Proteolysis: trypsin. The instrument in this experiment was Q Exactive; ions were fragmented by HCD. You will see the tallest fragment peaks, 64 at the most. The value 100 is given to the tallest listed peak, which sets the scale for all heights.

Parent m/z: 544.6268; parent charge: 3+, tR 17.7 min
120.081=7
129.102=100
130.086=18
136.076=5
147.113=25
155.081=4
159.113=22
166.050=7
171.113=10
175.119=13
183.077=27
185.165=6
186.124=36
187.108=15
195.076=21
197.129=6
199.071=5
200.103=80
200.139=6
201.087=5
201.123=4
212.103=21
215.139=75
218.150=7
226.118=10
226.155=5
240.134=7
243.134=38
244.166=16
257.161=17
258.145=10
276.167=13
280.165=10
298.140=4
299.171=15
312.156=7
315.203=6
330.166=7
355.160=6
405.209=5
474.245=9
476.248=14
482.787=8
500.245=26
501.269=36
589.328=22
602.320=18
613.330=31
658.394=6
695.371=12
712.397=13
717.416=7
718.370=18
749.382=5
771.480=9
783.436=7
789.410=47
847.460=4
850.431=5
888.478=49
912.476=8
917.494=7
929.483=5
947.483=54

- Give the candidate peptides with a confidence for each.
  #1 LESVAGKPTFTPQEK	99%

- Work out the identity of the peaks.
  [(120.08, "F immonium"), (129.10, "y(1)-H2O"), (130.09, "y(1)-NH3"), (147.11, "y(1)"), (215.14, "a(2)"), (243.13, "b(2)"), (257.16, "int AGK"), (258.15, "y(2)-H2O"), (312.16, "b(3)-H2O"), (330.17, "b(3)"), (355.16, "int PQE"), (474.25, "y(8)²⁺"), (501.27, "y(4)"), (602.32, "y(5)"), (695.37, "y(13)²⁺"), (749.38, "y(6)"), (850.43, "y(7)"), (947.48, "y(8)")]
Likely interfering peptide: AQVAELAETR, charge 2, m/z 544.29; its peaks: y(1) 175.12, b(2) 200.10, y(2) 276.17, b(3) 299.17, y(3) 405.21, y(4) 476.25, y(5) 589.33, y(6) 718.37, y(7) 789.41, y(8) 888.48